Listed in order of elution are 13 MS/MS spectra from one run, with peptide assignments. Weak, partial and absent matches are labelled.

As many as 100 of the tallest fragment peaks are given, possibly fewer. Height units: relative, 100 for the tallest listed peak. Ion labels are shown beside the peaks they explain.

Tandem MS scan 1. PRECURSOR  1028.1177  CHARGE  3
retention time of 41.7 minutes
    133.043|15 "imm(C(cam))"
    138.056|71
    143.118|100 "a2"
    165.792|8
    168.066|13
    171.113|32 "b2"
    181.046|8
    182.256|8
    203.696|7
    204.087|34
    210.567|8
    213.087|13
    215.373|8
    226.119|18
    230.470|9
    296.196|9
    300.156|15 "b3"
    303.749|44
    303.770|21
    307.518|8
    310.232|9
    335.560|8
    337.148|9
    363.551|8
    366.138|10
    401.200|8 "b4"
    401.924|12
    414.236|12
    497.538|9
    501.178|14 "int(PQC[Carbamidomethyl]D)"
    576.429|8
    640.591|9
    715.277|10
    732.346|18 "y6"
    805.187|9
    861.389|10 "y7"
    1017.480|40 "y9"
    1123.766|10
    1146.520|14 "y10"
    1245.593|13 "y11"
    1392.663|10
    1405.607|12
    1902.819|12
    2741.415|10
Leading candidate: GIETPQC[Carbamidomethyl]DQSTGQC[Carbamidomethyl]IC[Carbamidomethyl]VEGVEGPRC[Carbamidomethyl]DK picked at isotope +2, 0.90
Molecular formula: C121H198N38O48S4 | Matched intensity: 38% | Observed mass: 3081.331 Da (M+2 peak)

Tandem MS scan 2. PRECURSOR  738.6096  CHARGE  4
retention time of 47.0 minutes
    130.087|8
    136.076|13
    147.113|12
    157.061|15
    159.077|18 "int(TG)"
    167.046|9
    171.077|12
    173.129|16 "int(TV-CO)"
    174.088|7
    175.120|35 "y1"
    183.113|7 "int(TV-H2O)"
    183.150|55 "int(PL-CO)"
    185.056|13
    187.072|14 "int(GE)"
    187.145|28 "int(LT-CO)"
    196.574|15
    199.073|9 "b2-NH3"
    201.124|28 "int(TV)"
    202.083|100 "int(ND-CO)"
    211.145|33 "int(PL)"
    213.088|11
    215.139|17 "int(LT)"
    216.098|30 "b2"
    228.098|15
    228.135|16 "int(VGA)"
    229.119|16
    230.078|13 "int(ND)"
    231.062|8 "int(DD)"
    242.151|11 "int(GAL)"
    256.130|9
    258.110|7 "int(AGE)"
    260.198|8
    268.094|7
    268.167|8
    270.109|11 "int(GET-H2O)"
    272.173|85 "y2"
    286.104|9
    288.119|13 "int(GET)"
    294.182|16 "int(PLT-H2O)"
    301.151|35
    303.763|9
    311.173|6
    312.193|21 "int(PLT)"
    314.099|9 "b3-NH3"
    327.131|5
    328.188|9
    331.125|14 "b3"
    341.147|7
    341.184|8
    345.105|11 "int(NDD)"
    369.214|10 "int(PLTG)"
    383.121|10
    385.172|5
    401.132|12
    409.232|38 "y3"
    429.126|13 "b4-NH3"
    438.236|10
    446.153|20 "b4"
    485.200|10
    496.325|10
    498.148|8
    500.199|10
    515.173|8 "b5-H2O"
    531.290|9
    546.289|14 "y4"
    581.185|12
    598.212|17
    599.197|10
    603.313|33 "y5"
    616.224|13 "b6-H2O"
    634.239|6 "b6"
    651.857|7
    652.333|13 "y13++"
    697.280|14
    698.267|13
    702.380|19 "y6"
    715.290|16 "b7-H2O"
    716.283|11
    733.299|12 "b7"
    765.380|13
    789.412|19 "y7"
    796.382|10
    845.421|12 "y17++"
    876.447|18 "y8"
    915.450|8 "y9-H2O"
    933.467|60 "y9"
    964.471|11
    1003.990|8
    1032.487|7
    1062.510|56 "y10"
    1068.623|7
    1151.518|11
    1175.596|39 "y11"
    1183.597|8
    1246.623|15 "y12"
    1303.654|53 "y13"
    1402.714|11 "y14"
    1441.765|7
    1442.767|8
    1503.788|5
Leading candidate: TNDDSTVPLTGSAGETVGALEGSSVGHHPR picked at isotope +3, 0.99
Molecular formula: C121H194N38O48 | Matched intensity: 68% | Observed mass: 2950.409 Da (M+3 peak)

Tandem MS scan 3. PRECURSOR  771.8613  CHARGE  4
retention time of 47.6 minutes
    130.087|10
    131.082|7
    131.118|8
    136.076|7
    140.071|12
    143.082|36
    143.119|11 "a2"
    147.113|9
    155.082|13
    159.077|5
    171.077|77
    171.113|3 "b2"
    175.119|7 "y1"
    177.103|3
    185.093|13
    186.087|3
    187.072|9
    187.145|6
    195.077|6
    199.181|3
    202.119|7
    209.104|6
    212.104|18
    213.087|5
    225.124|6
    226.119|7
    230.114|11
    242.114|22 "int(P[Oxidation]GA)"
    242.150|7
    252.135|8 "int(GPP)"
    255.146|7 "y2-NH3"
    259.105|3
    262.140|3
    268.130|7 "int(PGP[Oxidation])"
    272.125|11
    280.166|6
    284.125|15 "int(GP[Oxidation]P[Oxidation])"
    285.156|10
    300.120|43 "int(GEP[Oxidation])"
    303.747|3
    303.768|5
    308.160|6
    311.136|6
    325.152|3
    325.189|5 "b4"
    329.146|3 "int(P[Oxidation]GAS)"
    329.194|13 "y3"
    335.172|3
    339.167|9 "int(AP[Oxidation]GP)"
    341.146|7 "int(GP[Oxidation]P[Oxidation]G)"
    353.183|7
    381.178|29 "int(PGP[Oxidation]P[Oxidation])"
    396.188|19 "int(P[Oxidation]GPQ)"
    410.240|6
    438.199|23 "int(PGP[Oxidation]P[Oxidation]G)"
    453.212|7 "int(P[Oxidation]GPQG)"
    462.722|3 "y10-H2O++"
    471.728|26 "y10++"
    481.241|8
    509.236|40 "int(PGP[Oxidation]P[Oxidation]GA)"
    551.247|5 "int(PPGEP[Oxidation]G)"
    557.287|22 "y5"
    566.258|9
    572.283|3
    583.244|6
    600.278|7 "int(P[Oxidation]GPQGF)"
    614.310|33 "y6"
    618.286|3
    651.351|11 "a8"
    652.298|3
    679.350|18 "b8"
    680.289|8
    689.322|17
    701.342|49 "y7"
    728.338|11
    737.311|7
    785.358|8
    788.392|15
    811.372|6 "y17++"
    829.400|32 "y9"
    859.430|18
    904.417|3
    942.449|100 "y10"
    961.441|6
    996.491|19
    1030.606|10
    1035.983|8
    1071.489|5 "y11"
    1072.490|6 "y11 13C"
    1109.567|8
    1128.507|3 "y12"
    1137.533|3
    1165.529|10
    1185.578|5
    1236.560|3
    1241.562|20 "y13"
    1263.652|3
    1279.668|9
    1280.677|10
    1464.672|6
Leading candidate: GLPGP[Oxidation]P[Oxidation]GAP[Oxidation]GPQGFQGPPGEP[Oxidation]GEP[Oxidation]GASGPMGPR, 0.20; GLP[Oxidation]GPP[Oxidation]GAP[Oxidation]GPQGFQGPPGEP[Oxidation]GEP[Oxidation]GASGPMGPR, 0.10; something unlisted, 0.70
Observed mass: 3083.416 Da

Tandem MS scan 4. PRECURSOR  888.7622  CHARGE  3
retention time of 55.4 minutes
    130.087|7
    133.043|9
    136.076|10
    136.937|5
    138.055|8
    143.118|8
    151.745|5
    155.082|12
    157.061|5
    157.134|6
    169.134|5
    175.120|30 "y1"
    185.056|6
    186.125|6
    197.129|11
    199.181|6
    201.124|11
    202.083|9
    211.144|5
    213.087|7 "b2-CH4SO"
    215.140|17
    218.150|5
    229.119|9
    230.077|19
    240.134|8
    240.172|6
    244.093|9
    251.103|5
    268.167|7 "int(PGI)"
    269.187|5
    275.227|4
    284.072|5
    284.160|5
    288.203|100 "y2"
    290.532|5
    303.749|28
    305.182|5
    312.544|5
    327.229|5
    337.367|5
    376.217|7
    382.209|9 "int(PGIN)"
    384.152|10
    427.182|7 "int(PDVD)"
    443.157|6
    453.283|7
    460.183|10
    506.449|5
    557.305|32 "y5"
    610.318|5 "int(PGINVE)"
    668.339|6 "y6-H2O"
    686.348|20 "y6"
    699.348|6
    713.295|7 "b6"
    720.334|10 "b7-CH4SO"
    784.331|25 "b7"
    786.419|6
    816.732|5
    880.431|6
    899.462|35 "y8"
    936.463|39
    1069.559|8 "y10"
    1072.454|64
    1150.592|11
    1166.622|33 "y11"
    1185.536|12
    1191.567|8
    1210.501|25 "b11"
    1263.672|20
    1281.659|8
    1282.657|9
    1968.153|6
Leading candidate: M[Oxidation]EGEIHAPDVDISSPGINVEGPDIR picked at isotope +1, 0.85; something unlisted, 0.15
Molecular formula: C112H179N31O42S | Matched intensity: 41% | Observed mass: 2663.265 Da (M+1 peak)

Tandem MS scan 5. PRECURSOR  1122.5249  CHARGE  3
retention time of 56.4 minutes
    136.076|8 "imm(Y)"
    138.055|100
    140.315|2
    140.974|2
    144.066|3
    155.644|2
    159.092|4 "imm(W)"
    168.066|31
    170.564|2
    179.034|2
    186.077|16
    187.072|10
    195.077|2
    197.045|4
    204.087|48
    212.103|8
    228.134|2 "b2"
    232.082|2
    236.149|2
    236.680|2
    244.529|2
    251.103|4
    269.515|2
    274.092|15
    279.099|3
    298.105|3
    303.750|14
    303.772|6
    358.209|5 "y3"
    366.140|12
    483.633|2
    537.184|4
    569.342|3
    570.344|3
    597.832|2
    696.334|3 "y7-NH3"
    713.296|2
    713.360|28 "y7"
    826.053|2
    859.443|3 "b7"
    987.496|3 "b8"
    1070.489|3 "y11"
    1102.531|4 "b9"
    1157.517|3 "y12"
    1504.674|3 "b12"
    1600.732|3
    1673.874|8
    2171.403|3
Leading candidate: LNVFRNDQDTWDYTNPNLSGQGDPGSNPNK picked at isotope +2, 0.85; something unlisted, 0.15
Molecular formula: C143H211N43O52 | Matched intensity: 17% | Observed mass: 3364.553 Da (M+2 peak)

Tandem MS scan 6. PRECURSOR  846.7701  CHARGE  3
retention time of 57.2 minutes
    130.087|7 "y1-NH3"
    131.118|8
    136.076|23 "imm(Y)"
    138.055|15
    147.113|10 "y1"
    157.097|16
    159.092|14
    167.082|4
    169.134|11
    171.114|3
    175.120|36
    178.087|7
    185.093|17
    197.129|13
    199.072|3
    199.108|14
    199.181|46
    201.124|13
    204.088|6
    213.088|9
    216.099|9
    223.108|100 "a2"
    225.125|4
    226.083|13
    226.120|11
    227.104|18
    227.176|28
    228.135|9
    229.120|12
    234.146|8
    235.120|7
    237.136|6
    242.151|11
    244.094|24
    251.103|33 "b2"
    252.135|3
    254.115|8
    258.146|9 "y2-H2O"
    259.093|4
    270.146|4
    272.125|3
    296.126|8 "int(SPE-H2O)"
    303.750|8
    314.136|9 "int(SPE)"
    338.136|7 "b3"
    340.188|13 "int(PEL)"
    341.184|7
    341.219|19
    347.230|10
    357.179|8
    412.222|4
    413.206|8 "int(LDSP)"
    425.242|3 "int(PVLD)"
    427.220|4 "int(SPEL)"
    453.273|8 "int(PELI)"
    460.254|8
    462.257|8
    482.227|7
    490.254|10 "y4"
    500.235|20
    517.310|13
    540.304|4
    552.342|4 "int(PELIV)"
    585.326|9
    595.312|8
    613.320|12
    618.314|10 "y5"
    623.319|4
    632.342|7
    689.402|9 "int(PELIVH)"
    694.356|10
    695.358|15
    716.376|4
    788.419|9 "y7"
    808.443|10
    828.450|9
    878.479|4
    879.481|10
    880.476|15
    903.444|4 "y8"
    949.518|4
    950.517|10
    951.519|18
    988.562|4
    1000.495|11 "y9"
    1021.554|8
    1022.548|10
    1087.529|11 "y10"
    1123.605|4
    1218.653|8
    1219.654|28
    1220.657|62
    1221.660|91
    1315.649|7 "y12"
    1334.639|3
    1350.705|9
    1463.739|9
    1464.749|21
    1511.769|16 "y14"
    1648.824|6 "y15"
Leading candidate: SYSPELIVHPVLDSPDAVQDVEK picked at isotope +1, 0.98
Molecular formula: C113H177N27O39 | Matched intensity: 26% | Observed mass: 2537.288 Da (M+1 peak)

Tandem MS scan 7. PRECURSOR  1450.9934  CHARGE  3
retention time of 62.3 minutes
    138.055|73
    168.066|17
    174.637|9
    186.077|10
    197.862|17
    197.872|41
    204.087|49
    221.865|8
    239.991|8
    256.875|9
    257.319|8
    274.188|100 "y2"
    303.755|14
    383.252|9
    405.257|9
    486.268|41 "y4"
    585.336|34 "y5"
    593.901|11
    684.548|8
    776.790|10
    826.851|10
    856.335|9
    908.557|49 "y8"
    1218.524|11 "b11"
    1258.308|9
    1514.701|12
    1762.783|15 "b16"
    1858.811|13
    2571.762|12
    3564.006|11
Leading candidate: VRAEGQSC[Carbamidomethyl]ESNPNLGYPC[Carbamidomethyl]NQVMLSC[Carbamidomethyl]C[Carbamidomethyl]EGEDPLIVPDVR picked at isotope +1, 0.55; something unlisted, 0.45
Observed mass: 4349.958 Da (M+1 peak)

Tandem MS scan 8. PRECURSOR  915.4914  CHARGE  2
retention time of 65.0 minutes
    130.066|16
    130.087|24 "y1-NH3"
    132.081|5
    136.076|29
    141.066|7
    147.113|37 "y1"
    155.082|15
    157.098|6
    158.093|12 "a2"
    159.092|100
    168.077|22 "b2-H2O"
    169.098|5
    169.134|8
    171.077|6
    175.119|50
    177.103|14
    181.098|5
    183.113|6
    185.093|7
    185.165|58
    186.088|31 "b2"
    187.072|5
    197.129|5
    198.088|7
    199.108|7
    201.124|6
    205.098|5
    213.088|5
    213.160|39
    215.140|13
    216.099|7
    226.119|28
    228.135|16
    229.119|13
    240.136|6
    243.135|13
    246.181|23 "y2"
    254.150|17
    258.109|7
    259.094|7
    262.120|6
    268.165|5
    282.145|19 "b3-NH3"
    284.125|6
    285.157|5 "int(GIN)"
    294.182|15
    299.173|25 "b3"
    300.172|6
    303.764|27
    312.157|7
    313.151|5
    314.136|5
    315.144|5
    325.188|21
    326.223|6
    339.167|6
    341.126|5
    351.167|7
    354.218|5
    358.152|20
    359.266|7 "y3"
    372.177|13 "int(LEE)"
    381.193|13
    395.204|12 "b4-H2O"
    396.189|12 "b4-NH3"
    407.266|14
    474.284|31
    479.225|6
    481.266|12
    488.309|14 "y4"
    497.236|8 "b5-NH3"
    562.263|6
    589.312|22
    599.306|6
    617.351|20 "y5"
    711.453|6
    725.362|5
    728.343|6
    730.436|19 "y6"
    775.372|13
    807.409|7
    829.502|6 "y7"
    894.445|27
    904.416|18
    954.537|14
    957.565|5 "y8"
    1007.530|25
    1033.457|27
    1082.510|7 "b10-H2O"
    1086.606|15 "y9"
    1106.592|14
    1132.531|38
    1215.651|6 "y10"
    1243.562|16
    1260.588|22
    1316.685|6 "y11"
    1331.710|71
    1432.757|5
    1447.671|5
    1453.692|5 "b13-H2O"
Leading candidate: QGINTTEEQVLEEIVK, 0.90
Molecular formula: C78H132N20O30 | Matched intensity: 24% | Observed mass: 1828.968 Da

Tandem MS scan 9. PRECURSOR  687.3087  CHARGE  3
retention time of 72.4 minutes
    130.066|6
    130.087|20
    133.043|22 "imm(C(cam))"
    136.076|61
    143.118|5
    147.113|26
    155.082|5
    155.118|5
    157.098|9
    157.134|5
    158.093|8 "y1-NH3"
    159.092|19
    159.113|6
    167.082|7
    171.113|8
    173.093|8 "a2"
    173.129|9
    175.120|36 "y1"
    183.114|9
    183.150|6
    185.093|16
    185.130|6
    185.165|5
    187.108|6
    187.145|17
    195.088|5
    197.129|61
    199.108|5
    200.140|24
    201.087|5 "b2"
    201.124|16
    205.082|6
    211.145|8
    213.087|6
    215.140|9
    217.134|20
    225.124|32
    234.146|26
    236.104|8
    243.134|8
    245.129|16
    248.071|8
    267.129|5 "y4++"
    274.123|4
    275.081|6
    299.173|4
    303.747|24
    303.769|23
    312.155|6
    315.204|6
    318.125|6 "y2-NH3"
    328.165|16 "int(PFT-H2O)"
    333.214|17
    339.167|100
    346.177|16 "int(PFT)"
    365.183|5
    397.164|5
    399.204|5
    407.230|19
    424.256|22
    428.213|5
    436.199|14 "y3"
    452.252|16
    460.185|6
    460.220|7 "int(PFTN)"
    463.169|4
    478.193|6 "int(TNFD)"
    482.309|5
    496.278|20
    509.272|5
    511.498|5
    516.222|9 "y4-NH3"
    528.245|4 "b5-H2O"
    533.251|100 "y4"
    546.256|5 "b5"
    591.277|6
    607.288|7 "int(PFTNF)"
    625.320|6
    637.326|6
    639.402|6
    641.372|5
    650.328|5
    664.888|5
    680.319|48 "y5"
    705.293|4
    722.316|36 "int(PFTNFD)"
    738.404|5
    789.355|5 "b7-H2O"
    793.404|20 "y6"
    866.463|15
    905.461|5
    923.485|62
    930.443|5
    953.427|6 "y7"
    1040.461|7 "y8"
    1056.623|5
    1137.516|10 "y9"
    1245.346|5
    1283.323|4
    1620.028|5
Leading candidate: EAPFTNFDPSC[Carbamidomethyl]LFPTC[Carbamidomethyl]R picked at isotope +1, 0.98
Molecular formula: C91H131N23O28S2 | Matched intensity: 29% | Observed mass: 2058.904 Da (M+1 peak)

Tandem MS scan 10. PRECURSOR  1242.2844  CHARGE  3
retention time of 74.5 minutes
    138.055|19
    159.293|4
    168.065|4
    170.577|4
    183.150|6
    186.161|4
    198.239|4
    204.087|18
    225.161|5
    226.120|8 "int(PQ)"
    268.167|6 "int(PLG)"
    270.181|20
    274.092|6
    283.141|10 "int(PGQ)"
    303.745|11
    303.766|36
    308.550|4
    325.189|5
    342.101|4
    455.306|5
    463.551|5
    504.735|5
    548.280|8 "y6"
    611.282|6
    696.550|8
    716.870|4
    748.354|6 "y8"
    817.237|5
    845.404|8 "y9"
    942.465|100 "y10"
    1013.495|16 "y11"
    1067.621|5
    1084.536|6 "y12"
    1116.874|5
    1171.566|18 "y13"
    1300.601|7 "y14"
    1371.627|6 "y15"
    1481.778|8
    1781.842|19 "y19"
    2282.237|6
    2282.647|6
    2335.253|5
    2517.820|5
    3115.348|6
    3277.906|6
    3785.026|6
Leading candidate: MPLGISLPQVELASFGEATPGQQAESAAPPAEGTAGSR picked at isotope +2, 0.55; MPLGISLPQ[Deamidated]VELASFGEATPGQQAESAAPPAEGTAGSR picked at isotope +1, 0.30; something unlisted, 0.15
Observed mass: 3723.831 Da (M+2 peak)

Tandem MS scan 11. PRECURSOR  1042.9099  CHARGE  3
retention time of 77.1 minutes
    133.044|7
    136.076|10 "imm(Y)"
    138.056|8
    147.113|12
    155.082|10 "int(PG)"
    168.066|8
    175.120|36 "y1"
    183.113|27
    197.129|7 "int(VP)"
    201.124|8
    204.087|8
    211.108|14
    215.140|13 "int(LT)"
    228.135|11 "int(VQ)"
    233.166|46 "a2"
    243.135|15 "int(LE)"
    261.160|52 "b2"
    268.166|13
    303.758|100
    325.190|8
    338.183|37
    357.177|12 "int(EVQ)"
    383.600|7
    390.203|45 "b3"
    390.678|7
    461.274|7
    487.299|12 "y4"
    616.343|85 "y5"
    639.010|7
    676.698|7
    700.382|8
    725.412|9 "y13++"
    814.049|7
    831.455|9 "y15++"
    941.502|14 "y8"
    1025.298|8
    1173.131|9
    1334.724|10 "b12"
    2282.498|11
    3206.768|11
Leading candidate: FLEVQYLTGGLIEPDVPGRVPLDEALQR picked at isotope +2, 0.90
Molecular formula: C142H226N36O43 | Matched intensity: 54% | Observed mass: 3125.708 Da (M+2 peak)

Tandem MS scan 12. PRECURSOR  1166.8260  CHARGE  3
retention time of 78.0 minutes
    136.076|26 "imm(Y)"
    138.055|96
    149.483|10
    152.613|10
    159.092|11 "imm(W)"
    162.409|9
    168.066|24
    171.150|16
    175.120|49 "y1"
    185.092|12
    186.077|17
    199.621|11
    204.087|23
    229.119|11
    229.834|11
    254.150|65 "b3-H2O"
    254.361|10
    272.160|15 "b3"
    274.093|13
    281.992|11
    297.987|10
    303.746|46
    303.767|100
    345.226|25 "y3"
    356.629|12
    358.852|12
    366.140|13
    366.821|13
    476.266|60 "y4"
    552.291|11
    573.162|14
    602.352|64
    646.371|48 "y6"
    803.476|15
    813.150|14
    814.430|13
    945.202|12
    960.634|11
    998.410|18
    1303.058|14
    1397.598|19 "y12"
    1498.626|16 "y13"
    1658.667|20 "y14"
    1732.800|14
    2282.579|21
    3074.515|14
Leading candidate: GTIYPVGQ[Deamidated]FWEEGC[Carbamidomethyl]DVC[Carbamidomethyl]TC[Carbamidomethyl]TDMEDAVMGLR picked at isotope +1, 0.50; GTIYPVGQFWEEGC[Carbamidomethyl]DVC[Carbamidomethyl]TC[Carbamidomethyl]TDMEDAVMGLR picked at isotope +2, 0.40
Observed mass: 3497.456 Da (M+1 peak)

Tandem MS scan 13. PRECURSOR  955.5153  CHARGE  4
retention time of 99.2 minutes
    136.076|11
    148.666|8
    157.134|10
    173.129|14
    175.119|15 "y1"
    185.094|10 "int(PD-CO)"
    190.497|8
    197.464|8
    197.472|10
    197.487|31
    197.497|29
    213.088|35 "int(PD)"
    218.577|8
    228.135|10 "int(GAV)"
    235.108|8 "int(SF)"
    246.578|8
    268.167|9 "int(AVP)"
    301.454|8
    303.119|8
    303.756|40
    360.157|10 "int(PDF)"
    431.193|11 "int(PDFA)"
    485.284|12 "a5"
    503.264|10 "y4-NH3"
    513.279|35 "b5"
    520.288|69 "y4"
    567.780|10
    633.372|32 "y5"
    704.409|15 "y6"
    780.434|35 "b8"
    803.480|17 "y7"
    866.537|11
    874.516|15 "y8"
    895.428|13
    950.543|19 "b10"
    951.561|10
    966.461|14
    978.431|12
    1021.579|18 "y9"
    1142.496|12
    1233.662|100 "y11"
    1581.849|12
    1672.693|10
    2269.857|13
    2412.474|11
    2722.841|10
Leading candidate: REGAVPIGIGIGNADITEMQTISFIPDFAVAIPTFR picked at isotope +2, 0.85; something unlisted, 0.15
Molecular formula: C173H274N44O51S | Matched intensity: 59% | Observed mass: 3818.032 Da (M+2 peak)

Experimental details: Species sampled: Equus caballus. Label-free proteomics of horse cheek tooth dental pulp to characterise protein changes with ageing and dental disease. Teeth came from mature adult, old healthy and diseased (apical infection) horses, with old healthy teeth as age-matched controls for disease. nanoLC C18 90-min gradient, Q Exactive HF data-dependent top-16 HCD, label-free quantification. Sample conditions: material: dental pulp of cheek tooth; extract: guanidine hydrochloride extract. Peptides were generated by digestion with trypsin. Spectra were acquired on Q Exactive HF.